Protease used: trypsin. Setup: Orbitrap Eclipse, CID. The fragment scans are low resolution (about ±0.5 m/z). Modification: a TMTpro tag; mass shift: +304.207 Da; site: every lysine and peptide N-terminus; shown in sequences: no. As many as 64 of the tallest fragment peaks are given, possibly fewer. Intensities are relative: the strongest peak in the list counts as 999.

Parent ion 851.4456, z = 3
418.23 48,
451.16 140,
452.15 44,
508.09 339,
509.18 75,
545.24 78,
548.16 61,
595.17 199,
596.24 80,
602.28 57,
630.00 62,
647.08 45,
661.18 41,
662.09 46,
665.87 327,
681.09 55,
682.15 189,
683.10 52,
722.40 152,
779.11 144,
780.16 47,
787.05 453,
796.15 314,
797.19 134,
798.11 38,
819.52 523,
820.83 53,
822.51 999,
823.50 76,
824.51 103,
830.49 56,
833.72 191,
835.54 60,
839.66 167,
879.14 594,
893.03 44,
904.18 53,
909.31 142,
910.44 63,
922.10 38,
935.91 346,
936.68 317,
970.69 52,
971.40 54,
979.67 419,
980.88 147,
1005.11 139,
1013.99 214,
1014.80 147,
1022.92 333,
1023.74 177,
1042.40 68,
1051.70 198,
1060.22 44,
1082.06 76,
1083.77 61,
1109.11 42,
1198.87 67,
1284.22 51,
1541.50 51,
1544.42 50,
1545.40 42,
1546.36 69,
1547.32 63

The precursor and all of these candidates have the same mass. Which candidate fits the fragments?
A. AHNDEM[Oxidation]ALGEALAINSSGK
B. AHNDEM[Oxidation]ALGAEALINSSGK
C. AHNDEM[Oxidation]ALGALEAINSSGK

Result: C, AHNDEM[Oxidation]ALGALEAINSSGK. For the b and y ions, the match counts are 18 for A, 17 for B and 21 for C.

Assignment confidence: 99%
Fragment assignments: y1 451.16 | y2 508.09 | y3 595.17 | y4 682.15 | y5 796.15 | y6 909.31 | y10^2+ 647.08 | b7^2+ 545.24 | b10^2+ 665.87 | b11^2+ 722.40 | b12^2+ 787.05 | b13^2+ 822.51 | b14^2+ 879.14 | b15^2+ 935.91 | b16^2+ 979.67 | b17^2+ 1022.92 | b18^2+ 1051.70 | y5-17 779.11 | b17-18^2+ 1013.99 | b18-18^2+ 1042.40 | y1 M+1 452.15 | y2 M+1 509.18 | y3 M+1 596.24 | y4 M+1 683.10 | y5-17 M+1 780.16 | y5 M+1 797.19 | y6 M+1 910.44